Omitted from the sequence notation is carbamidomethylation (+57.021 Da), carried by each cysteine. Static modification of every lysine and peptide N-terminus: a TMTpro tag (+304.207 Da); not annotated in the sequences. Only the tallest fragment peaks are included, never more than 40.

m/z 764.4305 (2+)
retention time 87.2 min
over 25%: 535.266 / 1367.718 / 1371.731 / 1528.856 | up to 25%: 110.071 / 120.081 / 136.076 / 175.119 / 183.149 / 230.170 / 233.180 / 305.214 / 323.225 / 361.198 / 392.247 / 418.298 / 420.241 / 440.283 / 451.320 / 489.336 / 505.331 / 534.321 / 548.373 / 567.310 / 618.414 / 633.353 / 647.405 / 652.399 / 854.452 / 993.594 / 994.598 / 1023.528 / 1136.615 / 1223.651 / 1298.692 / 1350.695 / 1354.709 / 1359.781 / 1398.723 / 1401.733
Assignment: SLLFLDSCLR
Est. probability: 0.99
Monoisotopic mass: 1526.8451 Da; Precursor mass error: +0.9 ppm; Backbone bonds with an ion: 5 of 9; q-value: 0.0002; Neutral mass: 1526.846 Da; Order not shown by the fragments: F4-D6, S7-L9
Fragment ions: {"y1": 175.119, "y4": 535.266, "y8": 1023.528, "y9": 1136.615, "b1": 392.247, "b2": 505.331, "b3": 618.414, "b6": 993.594, "imm F": 120.081, "cleaved tag": 305.214}

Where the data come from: The sample material stems from Rattus norvegicus. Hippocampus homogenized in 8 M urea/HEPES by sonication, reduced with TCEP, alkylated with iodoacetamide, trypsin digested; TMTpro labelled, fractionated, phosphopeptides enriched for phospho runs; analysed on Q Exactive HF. Conditions of this sample: material: hippocampus; time: young adult (8 weeks old at start); tmt mix: ethanol gavage and water gavage rats; fraction: 16. enzyme=trypsin. Mass spectrometer: Q Exactive HF.